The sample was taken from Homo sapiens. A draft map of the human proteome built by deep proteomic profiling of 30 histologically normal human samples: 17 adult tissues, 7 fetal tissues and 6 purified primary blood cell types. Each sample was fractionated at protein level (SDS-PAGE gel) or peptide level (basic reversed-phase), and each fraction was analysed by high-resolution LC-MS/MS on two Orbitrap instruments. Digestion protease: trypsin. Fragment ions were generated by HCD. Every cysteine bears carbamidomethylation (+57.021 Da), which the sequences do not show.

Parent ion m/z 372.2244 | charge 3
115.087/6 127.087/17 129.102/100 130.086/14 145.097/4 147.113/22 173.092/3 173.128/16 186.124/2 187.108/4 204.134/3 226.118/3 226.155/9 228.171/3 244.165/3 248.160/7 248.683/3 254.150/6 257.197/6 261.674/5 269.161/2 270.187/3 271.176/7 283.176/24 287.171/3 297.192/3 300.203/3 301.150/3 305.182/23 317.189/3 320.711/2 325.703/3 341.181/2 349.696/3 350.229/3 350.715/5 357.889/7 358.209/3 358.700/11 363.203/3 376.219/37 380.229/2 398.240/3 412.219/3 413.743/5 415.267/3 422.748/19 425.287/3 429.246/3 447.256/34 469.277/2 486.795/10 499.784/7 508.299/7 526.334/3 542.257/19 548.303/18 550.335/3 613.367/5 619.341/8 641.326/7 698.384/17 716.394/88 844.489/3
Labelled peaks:
- y(1) +K, 147.113
- y(2) +T, 248.160
- y(3) +G, 305.182
- y(4) +A, 376.219
- y(5) +A, 447.256
- y(6) +T, 548.303
- y(7) +A, 619.341
- y(8) +P, 716.394
- y(8) 2+, 358.700
- y(9) +K, 844.489
- y(9) 2+, 422.748
- y(10) 2+ +K, 486.795
- b(2) +(carb)-VK, 271.176
- y(1)-H2O, 129.102
- y(1)-NH3, 130.086
- y(3)-H2O, 287.171
- y(4)-H2O, 358.209
- y(5)-H2O, 429.246
- y(8)-H2O, 698.384
- y(8)-H2O 2+, 349.696
- y(9)-H2O 2+, 413.743
- b(2)-NH3, 254.150
- b(2)-H2O 2+, 127.087
- b(5)-NH3, 550.335
- b(6)-H2O 2+, 325.703
- a(1), 115.087
- int. AT-CO, 145.097
- int. AT, 173.092
- int. KP, 226.155
- int. KK, 257.197
- int. KPA, 297.192
- int. TAAG, 301.150
- int. PATA, 341.181
- int. KPAT, 398.240
- int. PATAA, 412.219
- int. KKPA, 425.287
Sequence: (carb)-VKKPATAAGTK (0.99)
Molecular formula: C48H87N15O15
Calculated monoisotopic mass: 1113.6506 Da
Precursor mass error: +0.7 ppm
Share of listed intensity explained: 77%
Protein: Histone H1.3 (H1-3, P16402)
Taxon: Homo sapiens
Observed mass: 1113.651 Da
Order taken from the database: none